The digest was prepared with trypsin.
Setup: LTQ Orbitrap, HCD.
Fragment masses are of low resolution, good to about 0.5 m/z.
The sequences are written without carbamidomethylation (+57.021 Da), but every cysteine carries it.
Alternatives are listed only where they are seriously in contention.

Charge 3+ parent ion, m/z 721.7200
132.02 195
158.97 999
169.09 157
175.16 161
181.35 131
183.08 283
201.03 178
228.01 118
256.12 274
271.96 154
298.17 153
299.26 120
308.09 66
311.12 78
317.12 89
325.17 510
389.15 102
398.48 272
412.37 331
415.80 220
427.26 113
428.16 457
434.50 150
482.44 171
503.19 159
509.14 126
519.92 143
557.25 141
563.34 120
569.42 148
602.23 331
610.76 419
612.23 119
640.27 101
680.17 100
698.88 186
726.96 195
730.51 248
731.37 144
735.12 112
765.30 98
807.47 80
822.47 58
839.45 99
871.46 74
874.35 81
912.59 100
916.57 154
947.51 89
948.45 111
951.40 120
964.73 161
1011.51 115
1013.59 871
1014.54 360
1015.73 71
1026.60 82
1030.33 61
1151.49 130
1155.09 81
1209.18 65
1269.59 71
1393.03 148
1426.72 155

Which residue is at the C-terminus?
R, arginine.

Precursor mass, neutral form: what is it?
From (m/z − 1.00728) × 3 we get 2162.138 Da.

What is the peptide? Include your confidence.
IVGGQNAPVGAWPWQVSLQR
Estimated probability: 0.99

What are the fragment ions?
175.16 → y1
503.19 → y4
602.23 → y5
730.51 → y6
916.57 → y7
1013.59 → y8
1426.72 → y12
947.51 → y17++
569.42 → b6
640.27 → b7
964.73 → b11
874.35 → b17++
427.26 → a5
158.97 → imm W
731.37 → y6 13C
1014.54 → y8 13C

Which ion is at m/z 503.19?
It is y4 at m/z 503.19: the last 4 residues (SLQR), charge 1+.

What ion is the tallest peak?
m/z 158.97: imm W, the immonium ion of tryptophan.

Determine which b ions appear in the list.
b6, b7, b11 and b17.